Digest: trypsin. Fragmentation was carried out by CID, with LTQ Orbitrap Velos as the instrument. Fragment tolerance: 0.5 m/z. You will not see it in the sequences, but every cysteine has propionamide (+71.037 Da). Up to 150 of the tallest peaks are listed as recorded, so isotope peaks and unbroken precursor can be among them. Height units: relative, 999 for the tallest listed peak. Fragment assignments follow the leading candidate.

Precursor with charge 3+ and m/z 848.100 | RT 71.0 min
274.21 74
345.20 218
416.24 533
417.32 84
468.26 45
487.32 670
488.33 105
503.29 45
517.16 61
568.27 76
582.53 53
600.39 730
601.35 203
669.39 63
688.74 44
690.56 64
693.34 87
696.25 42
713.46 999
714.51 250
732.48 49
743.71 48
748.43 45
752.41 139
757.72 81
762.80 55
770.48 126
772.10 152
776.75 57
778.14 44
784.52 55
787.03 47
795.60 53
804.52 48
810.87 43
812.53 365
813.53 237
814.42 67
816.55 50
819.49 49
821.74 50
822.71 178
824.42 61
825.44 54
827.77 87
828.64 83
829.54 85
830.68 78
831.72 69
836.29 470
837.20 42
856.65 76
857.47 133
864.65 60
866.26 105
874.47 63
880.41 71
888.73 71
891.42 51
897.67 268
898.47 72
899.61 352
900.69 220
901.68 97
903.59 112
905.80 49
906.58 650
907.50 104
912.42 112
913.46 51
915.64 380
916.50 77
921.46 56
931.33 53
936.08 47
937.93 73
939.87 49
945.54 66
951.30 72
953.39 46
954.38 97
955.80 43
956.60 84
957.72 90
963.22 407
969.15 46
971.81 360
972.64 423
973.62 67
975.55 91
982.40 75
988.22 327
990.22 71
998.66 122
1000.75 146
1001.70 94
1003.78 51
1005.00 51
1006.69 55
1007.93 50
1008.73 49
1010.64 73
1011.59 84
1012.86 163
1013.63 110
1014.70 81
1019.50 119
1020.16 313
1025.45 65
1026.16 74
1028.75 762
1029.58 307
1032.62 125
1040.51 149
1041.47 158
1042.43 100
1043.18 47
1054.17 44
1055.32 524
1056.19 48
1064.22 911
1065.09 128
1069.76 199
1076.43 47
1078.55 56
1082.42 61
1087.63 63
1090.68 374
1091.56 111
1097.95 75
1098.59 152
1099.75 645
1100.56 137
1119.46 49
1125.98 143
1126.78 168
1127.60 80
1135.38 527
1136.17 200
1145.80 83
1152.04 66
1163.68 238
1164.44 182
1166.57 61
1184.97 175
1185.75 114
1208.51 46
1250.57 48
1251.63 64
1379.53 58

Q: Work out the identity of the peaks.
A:
* 274.21 = y2
* 345.20 = y3
* 416.24 = y4
* 417.32 = y4 M+1
* 487.32 = y5
* 488.33 = y5 M+1
* 568.27 = b5
* 600.39 = y6
* 601.35 = y6 M+1
* 669.39 = b6
* 713.46 = y7
* 714.51 = y7 M+1
* 752.41 = y14²⁺
* 772.10 = b13²⁺
* 812.53 = y8
* 813.53 = y8 M+1
* 822.71 = b14²⁺
* 899.61 = y9
* 900.69 = y9 M+1
* 906.58 = b16-H2O²⁺
* 912.42 = b8
* 913.46 = b8 M+1
* 915.64 = b16²⁺
* 971.81 = b17²⁺
* 988.22 = y18²⁺
* 1000.75 = y10
* 1001.70 = y10 M+1
* 1019.50 = b18-H2O²⁺
* 1028.75 = b18²⁺
* 1040.51 = b9
* 1064.22 = b19²⁺
* 1069.76 = y19²⁺
* 1090.68 = b20-H2O²⁺
* 1099.75 = b20²⁺
* 1119.46 = b10-H2O
* 1135.38 = b21²⁺
* 1163.68 = y11
* 1250.57 = b11
* 1379.53 = b12

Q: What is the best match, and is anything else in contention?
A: SEMGYTDQKPLEYTSVILAAAVR
Assignment confidence: 0.99

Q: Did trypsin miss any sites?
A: Missed cleavages: none.